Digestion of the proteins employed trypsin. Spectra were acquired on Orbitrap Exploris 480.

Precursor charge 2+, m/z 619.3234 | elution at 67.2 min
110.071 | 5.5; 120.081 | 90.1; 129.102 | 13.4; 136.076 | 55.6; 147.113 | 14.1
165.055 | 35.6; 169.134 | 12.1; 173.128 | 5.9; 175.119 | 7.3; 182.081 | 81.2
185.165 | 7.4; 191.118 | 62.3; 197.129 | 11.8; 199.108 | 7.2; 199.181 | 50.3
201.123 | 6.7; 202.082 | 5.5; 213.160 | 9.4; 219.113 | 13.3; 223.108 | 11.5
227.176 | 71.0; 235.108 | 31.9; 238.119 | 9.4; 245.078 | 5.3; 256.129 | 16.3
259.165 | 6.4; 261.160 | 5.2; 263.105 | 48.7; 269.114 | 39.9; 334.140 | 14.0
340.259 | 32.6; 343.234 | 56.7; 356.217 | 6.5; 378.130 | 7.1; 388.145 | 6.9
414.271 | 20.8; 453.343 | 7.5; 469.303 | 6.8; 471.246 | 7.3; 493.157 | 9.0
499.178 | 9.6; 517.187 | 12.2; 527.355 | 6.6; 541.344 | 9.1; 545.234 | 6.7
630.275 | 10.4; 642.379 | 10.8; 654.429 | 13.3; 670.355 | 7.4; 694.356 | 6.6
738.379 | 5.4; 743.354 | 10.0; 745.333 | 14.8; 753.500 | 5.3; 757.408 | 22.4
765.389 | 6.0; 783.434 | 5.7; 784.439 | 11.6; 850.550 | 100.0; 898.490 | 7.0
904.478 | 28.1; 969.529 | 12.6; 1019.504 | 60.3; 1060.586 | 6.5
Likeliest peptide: LLLIEDSNASY
Assignment confidence: 0.90
PTMs: none; Elemental formula: C55H88N12O20; Precursor mass error: +6.8 ppm; Intensity explained: 30%; Bond coverage: 7 of 10; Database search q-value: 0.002; Measured neutral mass: 1236.632 Da; Cleavage: one end was not made by the enzyme
Ion assignments: 136.076 = imm(Y), 182.081 = y1+, 199.181 = a2+, 227.176 = b2+, 269.114 = y2+, 340.259 = b3+, 356.217 = LIE internal, 388.145 = DSNA internal, 453.343 = b4+, 469.303 = LLIE internal, 471.246 = LIED internal, 784.439 = b7+, 898.490 = b8+, 969.529 = b9+